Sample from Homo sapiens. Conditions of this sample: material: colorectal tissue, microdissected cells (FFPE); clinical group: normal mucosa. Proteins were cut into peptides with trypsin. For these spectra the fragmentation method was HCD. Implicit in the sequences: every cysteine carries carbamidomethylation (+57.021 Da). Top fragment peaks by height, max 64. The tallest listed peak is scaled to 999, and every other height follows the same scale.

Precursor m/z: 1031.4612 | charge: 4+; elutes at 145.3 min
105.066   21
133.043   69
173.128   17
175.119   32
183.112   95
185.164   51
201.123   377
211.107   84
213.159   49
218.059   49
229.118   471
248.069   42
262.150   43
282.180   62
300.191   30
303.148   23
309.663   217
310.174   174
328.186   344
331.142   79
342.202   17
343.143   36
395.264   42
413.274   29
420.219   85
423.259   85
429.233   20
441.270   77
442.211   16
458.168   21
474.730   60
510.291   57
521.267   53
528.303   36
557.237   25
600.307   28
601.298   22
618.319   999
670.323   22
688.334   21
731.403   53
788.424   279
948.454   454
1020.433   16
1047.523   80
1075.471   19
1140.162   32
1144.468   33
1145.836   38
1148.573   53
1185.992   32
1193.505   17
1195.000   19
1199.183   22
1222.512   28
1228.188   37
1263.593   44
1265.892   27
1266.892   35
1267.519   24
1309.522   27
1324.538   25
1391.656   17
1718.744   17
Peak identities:
- 175.119: y1
- 262.150: y2
- 420.219: y4
- 521.267: y5
- 618.319: y6
- 309.663: y6++
- 731.403: y7
- 788.424: y8
- 948.454: y9
- 474.730: y9++
- 1047.523: y10
- 1148.573: y11
- 1263.593: y12
- 1391.656: y13
- 1145.836: y31+++
- 1199.183: y32+++
- 1228.188: y33+++
- 1265.892: y34+++
- 229.118: b2
- 328.186: b3
- 441.270: b4
- 528.303: b5
- 688.334: b6
- 600.307: y6-H2O
- 601.298: y6-NH3
- 211.107: b2-H2O
- 310.174: b3-H2O
- 423.259: b4-H2O
- 510.291: b5-H2O
- 670.323: b6-H2O
- 201.123: a2
- 300.191: a3
- 413.274: a4
- 185.164: internal VL-CO
- 213.159: internal VL
- 218.059: internal CG
- 248.069: internal SC
- 331.142: internal CGL
- 133.043: imm(C(cam))
Putative IDs:
#1 EVVLSCPN(deam)GGSLTHTYTHIESCQCQDTVCGLPTGTSR (75%)
#2 EVVLSCPNGGSLTHTYTHIESCQ(deam)CQDTVCGLPTGTSR (10%)
Species: Homo sapiens; Neutral mass: 4121.816 Da